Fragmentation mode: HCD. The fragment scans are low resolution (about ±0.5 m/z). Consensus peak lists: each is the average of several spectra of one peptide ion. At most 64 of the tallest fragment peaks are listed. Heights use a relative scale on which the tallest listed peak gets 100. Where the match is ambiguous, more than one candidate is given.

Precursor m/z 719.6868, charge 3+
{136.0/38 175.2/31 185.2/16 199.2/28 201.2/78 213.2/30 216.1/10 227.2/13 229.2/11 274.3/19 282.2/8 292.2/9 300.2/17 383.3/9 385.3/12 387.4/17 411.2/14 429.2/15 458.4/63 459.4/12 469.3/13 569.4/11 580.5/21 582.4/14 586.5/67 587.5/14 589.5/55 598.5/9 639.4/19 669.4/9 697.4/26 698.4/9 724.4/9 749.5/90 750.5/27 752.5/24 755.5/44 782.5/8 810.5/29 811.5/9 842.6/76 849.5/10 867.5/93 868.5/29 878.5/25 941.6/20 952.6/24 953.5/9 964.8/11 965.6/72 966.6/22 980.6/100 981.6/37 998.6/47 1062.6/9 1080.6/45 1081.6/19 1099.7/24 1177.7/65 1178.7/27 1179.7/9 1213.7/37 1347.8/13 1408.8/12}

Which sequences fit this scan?
DIDSEHLGIPDSEYQAIVR
Reliability: 0.99

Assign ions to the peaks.
* 136.0 = imm(Y)
* 175.2 = y1
* 201.2 = a2
* 216.1 = b4^2+
* 229.2 = b2
* 274.3 = y2
* 387.4 = y3
* 458.4 = y4
* 459.4 = y4 isotope
* 569.4 = y5-NH3
* 580.5 = y10-H2O^2+
* 586.5 = y5
* 587.5 = y5 isotope
* 589.5 = y10^2+
* 669.4 = a6
* 697.4 = b6
* 698.4 = b6 isotope
* 749.5 = y6
* 750.5 = y6 isotope
* 782.5 = a7
* 810.5 = b7
* 811.5 = b7 isotope
* 849.5 = b8-H2O
* 867.5 = b8
* 868.5 = b8 isotope
* 878.5 = y7
* 965.6 = y8
* 966.6 = y8 isotope
* 980.6 = b9
* 981.6 = b9 isotope
* 1062.6 = y9-H2O
* 1080.6 = y9
* 1081.6 = y9 isotope
* 1177.7 = y10
* 1178.7 = y10 isotope
* 1347.8 = y12
* 1408.8 = b13

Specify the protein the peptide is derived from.
Proliferating cell nuclear antigen (PCNA, Q43266), residues 120 to 138.

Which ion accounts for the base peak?
The m/z 980.6 peak is b9, meaning the first 9 residues (DIDSEHLGI), charge 1+.